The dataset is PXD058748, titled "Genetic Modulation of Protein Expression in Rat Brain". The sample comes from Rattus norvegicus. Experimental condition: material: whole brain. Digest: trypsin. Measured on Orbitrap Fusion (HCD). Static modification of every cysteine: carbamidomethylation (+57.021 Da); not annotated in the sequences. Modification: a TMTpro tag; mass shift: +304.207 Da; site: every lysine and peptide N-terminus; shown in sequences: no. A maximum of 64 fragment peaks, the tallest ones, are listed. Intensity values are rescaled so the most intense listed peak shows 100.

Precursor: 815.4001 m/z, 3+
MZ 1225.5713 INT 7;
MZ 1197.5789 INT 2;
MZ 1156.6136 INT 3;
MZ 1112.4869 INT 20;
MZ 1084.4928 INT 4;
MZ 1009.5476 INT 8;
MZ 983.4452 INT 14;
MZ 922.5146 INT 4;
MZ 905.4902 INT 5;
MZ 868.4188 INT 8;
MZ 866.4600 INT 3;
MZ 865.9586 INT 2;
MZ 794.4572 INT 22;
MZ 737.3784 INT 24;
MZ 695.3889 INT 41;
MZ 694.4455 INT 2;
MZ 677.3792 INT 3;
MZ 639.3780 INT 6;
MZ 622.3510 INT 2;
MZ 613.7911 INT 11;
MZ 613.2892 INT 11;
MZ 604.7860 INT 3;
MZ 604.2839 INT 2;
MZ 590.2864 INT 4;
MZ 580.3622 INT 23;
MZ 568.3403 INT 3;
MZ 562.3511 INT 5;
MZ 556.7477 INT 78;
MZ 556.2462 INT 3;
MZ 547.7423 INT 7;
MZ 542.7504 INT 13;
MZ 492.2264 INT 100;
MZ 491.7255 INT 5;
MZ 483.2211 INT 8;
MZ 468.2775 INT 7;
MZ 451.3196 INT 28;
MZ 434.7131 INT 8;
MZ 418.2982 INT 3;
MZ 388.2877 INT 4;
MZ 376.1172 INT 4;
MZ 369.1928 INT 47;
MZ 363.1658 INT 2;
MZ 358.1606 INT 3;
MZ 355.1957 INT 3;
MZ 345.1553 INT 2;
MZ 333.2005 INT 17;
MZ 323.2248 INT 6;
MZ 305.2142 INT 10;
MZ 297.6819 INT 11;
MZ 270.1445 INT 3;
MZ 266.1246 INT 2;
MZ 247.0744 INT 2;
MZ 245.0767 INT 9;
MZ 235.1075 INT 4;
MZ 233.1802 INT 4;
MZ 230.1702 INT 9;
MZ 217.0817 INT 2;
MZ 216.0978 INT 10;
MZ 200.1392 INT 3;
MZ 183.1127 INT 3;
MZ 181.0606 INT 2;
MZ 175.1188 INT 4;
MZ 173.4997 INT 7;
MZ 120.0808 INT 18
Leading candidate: YMADM(ox)NELFSQVDEK
Match probability: 0.50
Alternatives: YM(ox)ADMNELFSQVDEK, probability 0.45
Positional isomers that this scan does not fully resolve.
Ion assignments (best match):
MZ 1225.5713 INT 7 ?;
MZ 1197.5789 INT 2 ?;
MZ 1156.6136 INT 3 y7;
MZ 1112.4869 INT 20 ?;
MZ 1084.4928 INT 4 ?;
MZ 1009.5476 INT 8 y6;
MZ 983.4452 INT 14 ?;
MZ 922.5146 INT 4 y5;
MZ 905.4902 INT 5 y5-NH3;
MZ 868.4188 INT 8 b5-CH4SO;
MZ 866.4600 INT 3 ?;
MZ 865.9586 INT 2 ?;
MZ 794.4572 INT 22 y4;
MZ 737.3784 INT 24 ?;
MZ 695.3889 INT 41 y3;
MZ 694.4455 INT 2 ?;
MZ 677.3792 INT 3 y3-H2O;
MZ 639.3780 INT 6 ?;
MZ 622.3510 INT 2 ?;
MZ 613.7911 INT 11 ?;
MZ 613.2892 INT 11 ?;
MZ 604.7860 INT 3 ?;
MZ 604.2839 INT 2 ?;
MZ 590.2864 INT 4 ?;
MZ 580.3622 INT 23 y2;
MZ 568.3403 INT 3 ?;
MZ 562.3511 INT 5 y2-H2O;
MZ 556.7477 INT 78 ?;
MZ 556.2462 INT 3 ?;
MZ 547.7423 INT 7 ?;
MZ 542.7504 INT 13 ?;
MZ 492.2264 INT 100 ?;
MZ 491.7255 INT 5 ?;
MZ 483.2211 INT 8 ?;
MZ 468.2775 INT 7 b1;
MZ 451.3196 INT 28 y1;
MZ 434.7131 INT 8 ?;
MZ 418.2982 INT 3 ?;
MZ 388.2877 INT 4 ?;
MZ 376.1172 INT 4 ?;
MZ 369.1928 INT 47 ?;
MZ 363.1658 INT 2 int. FSQ;
MZ 358.1606 INT 3 ?;
MZ 355.1957 INT 3 ?;
MZ 345.1553 INT 2 int. FSQ-H2O;
MZ 333.2005 INT 17 ?;
MZ 323.2248 INT 6 ?;
MZ 305.2142 INT 10 cleaved tag;
MZ 297.6819 INT 11 ?;
MZ 270.1445 INT 3 ?;
MZ 266.1246 INT 2 ?;
MZ 247.0744 INT 2 ?;
MZ 245.0767 INT 9 ?;
MZ 235.1075 INT 4 ?;
MZ 233.1802 INT 4 ?;
MZ 230.1702 INT 9 ?;
MZ 217.0817 INT 2 ?;
MZ 216.0978 INT 10 ?;
MZ 200.1392 INT 3 ?;
MZ 183.1127 INT 3 ?;
MZ 181.0606 INT 2 ?;
MZ 175.1188 INT 4 ?;
MZ 173.4997 INT 7 ?;
MZ 120.0808 INT 18 immonium F